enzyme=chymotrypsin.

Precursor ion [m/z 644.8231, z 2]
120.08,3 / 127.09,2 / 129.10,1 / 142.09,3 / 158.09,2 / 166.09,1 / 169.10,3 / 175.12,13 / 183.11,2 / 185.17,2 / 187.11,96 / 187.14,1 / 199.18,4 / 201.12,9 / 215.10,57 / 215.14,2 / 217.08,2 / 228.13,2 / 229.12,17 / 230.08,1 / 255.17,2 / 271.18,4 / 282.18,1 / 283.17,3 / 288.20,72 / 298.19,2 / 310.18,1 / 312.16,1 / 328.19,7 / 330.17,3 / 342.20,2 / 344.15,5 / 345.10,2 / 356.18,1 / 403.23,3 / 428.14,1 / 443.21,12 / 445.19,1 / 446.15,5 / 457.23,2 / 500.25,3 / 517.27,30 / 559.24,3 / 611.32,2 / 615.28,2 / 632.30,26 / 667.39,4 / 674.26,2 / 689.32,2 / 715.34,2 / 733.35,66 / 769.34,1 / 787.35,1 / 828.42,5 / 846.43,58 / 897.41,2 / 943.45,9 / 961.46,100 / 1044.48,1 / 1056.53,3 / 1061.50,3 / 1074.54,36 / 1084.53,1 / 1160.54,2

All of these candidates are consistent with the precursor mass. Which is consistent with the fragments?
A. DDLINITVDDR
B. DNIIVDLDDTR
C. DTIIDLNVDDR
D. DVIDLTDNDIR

D

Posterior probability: 99%
Fragment ions: 158.09 (y1-NH3+); 175.12 (y1+); 187.11 (a2+); 187.14 (internal LT-CO); 201.12 (internal ID-CO); 215.10 (b2+); 215.14 (internal LT); 217.08 (internal TD); 229.12 (internal ID); 230.08 (internal DN); 271.18 (y2-NH3+); 288.20 (y2+); 310.18 (b3-H2O+); 312.16 (internal DLT-H2O); 328.19 (b3+); 330.17 (internal DLT); 342.20 (internal IDL); 345.10 (internal DND); 403.23 (y3+); 443.21 (b4+); 445.19 (internal DLTD); 446.15 (internal TDND); 500.25 (y4-NH3+); 517.27 (y4+); 615.28 (y5-NH3+); 632.30 (y5+); 715.34 (y6-H2O+); 733.35 (y6+); 828.42 (y7-H2O+); 846.43 (y7+); 943.45 (y8-H2O+); 961.46 (y8+); 1056.53 (y9-H2O+); 1074.54 (y9+)